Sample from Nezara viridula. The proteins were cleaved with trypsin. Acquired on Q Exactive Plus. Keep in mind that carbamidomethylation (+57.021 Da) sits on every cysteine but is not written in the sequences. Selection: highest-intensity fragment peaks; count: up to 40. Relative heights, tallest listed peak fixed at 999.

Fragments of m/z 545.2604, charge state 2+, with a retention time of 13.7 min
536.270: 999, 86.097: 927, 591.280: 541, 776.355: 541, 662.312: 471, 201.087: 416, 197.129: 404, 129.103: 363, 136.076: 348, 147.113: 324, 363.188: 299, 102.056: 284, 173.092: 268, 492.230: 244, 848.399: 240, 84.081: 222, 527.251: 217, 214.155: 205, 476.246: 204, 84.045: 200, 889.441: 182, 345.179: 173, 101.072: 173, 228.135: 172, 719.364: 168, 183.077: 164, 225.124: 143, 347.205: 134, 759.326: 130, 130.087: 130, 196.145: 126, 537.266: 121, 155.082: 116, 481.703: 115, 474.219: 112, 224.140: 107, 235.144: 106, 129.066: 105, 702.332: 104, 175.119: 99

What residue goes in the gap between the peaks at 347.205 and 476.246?
The residue mass of glutamate (E) is 129.043, which matches the gap of 129.041.

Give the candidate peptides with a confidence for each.
#1 EALNADETAR (near certain, 99%)

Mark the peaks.
86.097 imm. L/I; 591.280 y5; 776.355 y7; 662.312 y6; 201.087 b2; 102.056 a1; 173.092 a2; 476.246 y4; 84.045 imm. E-H2O; 889.441 y8; 228.135 internal-LN; 183.077 b2-H2O; 347.205 y3; 759.326 y7-NH3; 175.119 y1

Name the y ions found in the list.
y1, y3, y4, y5, y6, y7 and y8.

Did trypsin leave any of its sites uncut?
No, none.

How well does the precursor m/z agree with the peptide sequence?
A theoretical m/z of 545.2622 puts the error at -3.3 ppm.